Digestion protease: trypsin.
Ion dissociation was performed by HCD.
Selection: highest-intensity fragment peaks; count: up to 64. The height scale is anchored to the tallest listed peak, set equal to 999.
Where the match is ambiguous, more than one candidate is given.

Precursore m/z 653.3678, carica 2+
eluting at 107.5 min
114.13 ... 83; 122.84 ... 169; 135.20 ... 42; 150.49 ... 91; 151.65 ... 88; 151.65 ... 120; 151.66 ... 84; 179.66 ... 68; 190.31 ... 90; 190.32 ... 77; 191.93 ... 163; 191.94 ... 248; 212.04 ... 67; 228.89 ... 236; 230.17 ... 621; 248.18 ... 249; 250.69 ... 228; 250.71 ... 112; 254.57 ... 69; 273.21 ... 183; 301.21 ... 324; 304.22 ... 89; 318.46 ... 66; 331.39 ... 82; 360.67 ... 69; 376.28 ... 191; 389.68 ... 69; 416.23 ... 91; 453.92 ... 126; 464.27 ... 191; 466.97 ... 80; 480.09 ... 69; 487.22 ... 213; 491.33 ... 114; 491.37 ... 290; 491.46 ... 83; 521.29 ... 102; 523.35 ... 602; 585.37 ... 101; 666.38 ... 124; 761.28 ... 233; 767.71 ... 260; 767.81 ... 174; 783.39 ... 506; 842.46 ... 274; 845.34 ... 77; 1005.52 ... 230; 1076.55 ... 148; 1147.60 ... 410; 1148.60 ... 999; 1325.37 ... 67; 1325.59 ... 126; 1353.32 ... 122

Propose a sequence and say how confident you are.
[TMT6plex]-AYGFDFK[TMT6plex], almost certain, 98%

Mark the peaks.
{"intact tag": 230.17, "a1": 273.21, "b1": 301.21, "y1": 376.28, "b2": 464.27, "b3": 521.29, "y2": 523.35, "b5": 783.39, "y5": 842.46, "y6": 1005.52}

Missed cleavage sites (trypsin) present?
None present.

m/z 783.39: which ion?
At m/z 783.39 the ion is b5, which denotes the first 5 residues (AYGFD), charge 1+.